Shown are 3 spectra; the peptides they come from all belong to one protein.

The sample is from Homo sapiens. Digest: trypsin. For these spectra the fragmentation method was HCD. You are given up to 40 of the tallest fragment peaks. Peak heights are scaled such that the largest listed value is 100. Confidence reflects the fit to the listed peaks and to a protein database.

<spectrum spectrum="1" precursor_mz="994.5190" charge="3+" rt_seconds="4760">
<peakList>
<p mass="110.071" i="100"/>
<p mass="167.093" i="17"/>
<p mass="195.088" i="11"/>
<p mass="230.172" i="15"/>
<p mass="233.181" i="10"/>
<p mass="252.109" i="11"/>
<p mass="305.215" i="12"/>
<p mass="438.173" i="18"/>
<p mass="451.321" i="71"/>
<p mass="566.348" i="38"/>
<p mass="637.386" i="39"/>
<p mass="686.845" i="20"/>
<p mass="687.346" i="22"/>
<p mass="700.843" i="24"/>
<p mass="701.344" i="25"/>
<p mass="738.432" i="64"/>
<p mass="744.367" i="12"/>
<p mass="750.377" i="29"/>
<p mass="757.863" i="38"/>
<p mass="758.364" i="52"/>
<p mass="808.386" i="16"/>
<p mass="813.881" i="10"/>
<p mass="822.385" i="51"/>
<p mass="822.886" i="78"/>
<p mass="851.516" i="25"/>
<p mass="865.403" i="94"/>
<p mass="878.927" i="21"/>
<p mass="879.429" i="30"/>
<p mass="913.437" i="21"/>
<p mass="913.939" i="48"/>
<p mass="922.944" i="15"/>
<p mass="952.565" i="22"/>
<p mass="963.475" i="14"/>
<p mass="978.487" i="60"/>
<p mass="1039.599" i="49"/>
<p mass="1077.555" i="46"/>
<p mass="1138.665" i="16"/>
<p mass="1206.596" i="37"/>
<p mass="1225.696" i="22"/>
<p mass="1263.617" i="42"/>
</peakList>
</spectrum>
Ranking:
1) [+304.2071]-GSWDDLVEGHNELSVSTLTADK[+304.2071] (0.99)
Assignments:
- 451.321: y1
- 566.348: y2
- 637.386: y3
- 738.432: y4
- 851.516: y5
- 952.565: y6
- 1039.599: y7
- 1138.665: y8
- 1225.696: y9
- 750.377: b4
- 865.403: b5
- 978.487: b6
- 1077.555: b7
- 1206.596: b8
- 1263.617: b9
- 700.843: b10++
- 757.863: b11++
- 822.385: b12++
- 878.927: b13++
- 913.437: b14-H2O++
- 913.939: b14-NH3++
- 167.093: internal GH-CO
- 195.088: internal GH
- 252.109: internal HN
- 438.173: internal EGHN
- 110.071: imm. H
- 305.215: tag ion
- 701.344: b10++ iso1
- 758.364: b11++ iso1
- 822.886: b12++ iso1
- 879.429: b13++ iso1

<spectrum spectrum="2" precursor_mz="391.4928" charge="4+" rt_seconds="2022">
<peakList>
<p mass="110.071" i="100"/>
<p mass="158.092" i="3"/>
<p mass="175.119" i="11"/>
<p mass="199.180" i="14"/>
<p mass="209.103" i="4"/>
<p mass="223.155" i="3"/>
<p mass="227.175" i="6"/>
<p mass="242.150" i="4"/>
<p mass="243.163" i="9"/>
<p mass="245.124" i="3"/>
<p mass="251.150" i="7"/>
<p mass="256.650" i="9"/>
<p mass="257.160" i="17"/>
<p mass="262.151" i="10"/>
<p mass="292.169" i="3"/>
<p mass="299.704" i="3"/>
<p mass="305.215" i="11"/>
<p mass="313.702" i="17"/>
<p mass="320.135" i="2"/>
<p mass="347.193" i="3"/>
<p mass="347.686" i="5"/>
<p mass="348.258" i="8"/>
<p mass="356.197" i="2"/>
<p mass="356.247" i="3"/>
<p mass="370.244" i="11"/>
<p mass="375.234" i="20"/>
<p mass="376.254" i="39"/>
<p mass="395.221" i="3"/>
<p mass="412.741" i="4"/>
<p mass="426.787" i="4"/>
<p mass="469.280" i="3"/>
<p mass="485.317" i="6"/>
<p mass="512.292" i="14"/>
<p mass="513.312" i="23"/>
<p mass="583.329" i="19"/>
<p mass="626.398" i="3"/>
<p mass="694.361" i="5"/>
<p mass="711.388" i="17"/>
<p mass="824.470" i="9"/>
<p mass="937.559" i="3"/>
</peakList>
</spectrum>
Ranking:
1) [+304.2071]-AHLLLQAHLSR (0.99)
Assignments:
- 175.119: y1
- 262.151: y2
- 375.234: y3
- 512.292: y4
- 256.650: y4++
- 583.329: y5
- 292.169: y5++
- 711.388: y6
- 356.197: y6++
- 824.470: y7
- 412.741: y7++
- 937.559: y8
- 469.280: y8++
- 376.254: b1
- 513.312: b2
- 257.160: b2++
- 626.398: b3
- 313.702: b3++
- 370.244: b4++
- 426.787: b5++
- 158.092: y1-NH3
- 245.124: y2-NH3
- 694.361: y6-NH3
- 347.193: y6-H2O++
- 347.686: y6-NH3++
- 348.258: a1
- 485.317: a2
- 199.180: internal LL-CO
- 209.103: internal AH
- 223.155: internal HL-CO
- 227.175: internal LL
- 242.150: internal LQ
- 251.150: internal HL
- 110.071: imm. H
- 305.215: tag ion

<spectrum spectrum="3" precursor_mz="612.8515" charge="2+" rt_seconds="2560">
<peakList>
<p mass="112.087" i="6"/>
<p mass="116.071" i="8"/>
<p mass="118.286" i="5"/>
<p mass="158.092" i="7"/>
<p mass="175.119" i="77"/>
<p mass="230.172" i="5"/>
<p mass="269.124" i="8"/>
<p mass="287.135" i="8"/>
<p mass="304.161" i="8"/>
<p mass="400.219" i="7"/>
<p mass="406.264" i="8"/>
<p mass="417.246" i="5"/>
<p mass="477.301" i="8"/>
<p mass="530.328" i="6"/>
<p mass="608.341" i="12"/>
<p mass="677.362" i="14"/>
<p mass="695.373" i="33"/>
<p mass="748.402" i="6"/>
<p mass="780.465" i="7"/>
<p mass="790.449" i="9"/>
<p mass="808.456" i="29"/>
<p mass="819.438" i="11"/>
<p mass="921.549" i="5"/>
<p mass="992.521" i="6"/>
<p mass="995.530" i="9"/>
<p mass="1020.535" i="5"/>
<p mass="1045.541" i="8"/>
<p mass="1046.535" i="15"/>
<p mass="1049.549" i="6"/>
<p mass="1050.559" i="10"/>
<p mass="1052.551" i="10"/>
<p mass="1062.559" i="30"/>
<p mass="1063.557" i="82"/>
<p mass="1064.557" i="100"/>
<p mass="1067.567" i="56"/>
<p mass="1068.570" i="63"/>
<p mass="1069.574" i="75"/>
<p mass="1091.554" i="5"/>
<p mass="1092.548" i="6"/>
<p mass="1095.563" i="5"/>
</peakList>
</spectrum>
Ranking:
1) [+304.2071]-TAMSLIER (0.99)
Assignments:
- 175.119: y1
- 304.161: y2
- 417.246: y3
- 530.328: y4
- 748.402: y6
- 819.438: y7
- 406.264: b1
- 477.301: b2
- 608.341: b3
- 695.373: b4
- 808.456: b5
- 921.549: b6
- 158.092: y1-NH3
- 287.135: y2-NH3
- 400.219: y3-NH3
- 677.362: b4-H2O
- 790.449: b5-H2O
- 780.465: a5
- 112.087: imm. R-NH3

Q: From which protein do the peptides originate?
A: Activating signal cointegrator 1 complex subunit 3 (ASCC3, Q8N3C0).